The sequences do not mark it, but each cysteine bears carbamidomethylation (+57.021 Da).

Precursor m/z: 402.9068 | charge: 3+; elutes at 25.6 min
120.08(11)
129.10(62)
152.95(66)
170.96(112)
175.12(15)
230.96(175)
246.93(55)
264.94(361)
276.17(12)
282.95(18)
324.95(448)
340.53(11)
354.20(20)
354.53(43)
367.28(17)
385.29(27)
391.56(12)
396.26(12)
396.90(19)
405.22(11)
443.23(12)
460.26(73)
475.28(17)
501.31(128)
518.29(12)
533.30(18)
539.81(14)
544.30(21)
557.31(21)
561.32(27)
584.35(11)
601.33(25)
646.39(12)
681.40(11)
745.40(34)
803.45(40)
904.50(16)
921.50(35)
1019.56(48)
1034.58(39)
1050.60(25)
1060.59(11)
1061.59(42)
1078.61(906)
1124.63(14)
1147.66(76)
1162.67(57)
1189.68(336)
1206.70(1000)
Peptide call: RTFRIETRK
Estimated probability: 90%
Elemental formula: C52H91N19O14
Error: -0.6 ppm
Share of listed intensity explained: 28%
Bond coverage: 8 of 8
Protein: Eukaryotic translation initiation factor 3 subunit G (EIF3G, O75821)
Residues: 83-91
Observed mass: 1205.699 Da
Order taken from the database: none
Peak identities: 533.30 [y4]; 646.39 [y5]; 475.28 [y7²⁺]; 1050.60 [y8]; 405.22 [b3]; 561.32 [b4]; 803.45 [b6]; 904.50 [b7]; 1060.59 [b8]; 129.10 [y1-H2O]; 544.30 [b4-NH3]; 396.90 [p-H2O³⁺]; 1206.70 [p]; 120.08 [imm. F]

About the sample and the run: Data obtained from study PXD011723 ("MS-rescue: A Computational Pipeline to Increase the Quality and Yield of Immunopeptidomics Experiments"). Species of origin: Homo sapiens. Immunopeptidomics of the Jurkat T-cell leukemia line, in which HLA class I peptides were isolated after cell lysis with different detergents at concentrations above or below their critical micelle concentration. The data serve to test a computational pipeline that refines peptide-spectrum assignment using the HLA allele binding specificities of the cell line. Take into account that no protease digestion was applied to these peptides. Spectrometer: Orbitrap Fusion Lumos.